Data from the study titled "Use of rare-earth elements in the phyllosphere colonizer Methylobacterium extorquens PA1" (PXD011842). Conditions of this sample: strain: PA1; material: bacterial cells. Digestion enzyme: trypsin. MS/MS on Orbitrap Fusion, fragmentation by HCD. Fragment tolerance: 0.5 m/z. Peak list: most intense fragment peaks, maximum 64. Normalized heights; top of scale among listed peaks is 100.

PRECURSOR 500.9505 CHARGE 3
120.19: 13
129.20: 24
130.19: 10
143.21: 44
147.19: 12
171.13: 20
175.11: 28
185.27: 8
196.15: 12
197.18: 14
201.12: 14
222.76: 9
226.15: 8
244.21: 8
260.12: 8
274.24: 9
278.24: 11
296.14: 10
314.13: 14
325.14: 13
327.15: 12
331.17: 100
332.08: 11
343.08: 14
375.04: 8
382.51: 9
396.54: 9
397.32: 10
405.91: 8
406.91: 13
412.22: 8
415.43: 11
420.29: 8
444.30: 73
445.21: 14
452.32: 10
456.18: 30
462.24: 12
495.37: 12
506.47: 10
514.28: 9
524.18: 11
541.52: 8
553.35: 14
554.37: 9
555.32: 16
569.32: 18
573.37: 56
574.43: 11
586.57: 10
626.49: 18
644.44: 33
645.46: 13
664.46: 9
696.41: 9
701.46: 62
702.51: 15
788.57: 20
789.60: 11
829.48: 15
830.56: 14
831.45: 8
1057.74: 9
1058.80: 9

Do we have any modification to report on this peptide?
No reportable modification.

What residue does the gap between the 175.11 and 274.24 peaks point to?
The separation is 99.13, consistent with valine (V) at residue mass 99.07.

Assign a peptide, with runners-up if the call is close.
DKVIIGSSGAELGVR
Certainty: confident

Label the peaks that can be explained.
175.11 = y1 | 222.76 = y4++ | 226.15 = b2-H2O | 244.21 = b2 | 274.24 = y2 | 325.14 = b3-H2O | 331.17 = y3 | 343.08 = b3 | 444.30 = y4 | 445.21 = y4 M+1 | 555.32 = y5-H2O | 569.32 = b5 | 573.37 = y5 | 574.43 = y5 M+1 | 626.49 = b6 | 644.44 = y6 | 645.46 = y6 M+1 | 701.46 = y7 | 702.51 = y7 M+1 | 788.57 = y8 | 789.60 = y8 M+1 | 1057.74 = b11

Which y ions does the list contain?
y1, y2, y3, y4, y5, y6, y7 and y8.

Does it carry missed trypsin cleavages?
1, namely after K2.

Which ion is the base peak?
m/z 331.17 corresponds to y3, i.e. the last 3 residues (GVR), charge 1+.